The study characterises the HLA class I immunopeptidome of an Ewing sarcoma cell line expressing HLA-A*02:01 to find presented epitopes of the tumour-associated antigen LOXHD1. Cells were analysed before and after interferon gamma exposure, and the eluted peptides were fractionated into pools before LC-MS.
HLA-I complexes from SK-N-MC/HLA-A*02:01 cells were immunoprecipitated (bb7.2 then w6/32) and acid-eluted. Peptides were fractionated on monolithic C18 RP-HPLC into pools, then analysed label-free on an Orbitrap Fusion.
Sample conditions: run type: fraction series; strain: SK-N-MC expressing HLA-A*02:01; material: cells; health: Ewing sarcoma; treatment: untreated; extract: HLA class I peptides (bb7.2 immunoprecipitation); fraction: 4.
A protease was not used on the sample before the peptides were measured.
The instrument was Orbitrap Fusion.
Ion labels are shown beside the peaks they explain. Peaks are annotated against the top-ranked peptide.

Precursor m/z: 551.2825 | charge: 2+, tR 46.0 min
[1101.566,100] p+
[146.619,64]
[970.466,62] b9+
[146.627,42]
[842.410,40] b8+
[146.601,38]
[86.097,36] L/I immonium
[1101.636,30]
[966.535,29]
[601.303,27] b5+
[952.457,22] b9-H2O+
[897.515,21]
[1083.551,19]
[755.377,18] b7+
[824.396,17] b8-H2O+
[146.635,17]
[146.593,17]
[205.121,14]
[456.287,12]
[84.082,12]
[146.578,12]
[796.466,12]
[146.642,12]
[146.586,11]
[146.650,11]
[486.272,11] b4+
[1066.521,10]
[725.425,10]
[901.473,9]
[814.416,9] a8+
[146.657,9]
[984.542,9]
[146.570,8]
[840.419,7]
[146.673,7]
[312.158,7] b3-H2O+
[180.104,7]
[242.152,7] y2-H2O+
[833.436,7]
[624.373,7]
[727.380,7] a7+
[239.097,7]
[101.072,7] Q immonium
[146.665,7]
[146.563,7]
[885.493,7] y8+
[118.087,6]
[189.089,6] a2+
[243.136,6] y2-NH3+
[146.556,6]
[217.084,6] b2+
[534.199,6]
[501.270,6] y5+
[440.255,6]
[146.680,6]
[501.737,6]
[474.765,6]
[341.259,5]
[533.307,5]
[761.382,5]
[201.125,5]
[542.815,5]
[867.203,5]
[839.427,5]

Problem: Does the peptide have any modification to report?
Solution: No, nothing to report.

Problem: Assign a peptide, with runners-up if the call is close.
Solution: DTLRDPGSQL (very strong, 99%)
Further peaks fit a co-eluting peptide: KVIDPATATSV, charge 2, m/z 551.31; its peaks: 118.087: y1+ | 205.121: y2+ | 341.259: b3+ | 456.287: b4+ | 725.425: b7+ | 796.466: b8+ | 897.515: b9+ | 984.542: b10+